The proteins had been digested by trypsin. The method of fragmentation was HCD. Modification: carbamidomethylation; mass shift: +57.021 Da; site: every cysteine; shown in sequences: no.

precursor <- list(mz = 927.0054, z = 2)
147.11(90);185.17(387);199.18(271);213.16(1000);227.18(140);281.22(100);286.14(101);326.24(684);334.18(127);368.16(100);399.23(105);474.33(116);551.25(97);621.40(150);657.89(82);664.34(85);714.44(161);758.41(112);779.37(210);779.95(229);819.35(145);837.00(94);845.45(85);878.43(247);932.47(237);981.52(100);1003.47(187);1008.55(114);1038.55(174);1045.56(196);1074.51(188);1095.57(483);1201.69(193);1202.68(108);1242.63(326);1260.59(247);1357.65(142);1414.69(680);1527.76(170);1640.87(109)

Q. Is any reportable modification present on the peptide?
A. Nope.

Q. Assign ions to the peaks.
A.
147.11: y1
474.33: y4
621.40: y5
981.52: y9
1038.55: y10
1095.57: y11
1242.63: y12
1357.65: y13
1414.69: y14
1527.76: y15
1640.87: y16
213.16: b2
326.24: b3
185.17: a2
199.18: int LI-CO
227.18: int LI
286.14: int IGD
399.23: int LIGD

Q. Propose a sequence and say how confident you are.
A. IVLIGDFGGGTSDFTLIK, probability 99%

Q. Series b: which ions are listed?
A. b2 and b3.

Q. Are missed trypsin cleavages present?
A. No, none.

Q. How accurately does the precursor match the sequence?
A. theoretical_mz=927.0064; error=-1.1 ppm.

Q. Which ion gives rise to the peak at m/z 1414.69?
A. m/z 1414.69 is due to y14, that is, the last 14 residues (GDFGGGTSDFTLIK), charge 1+.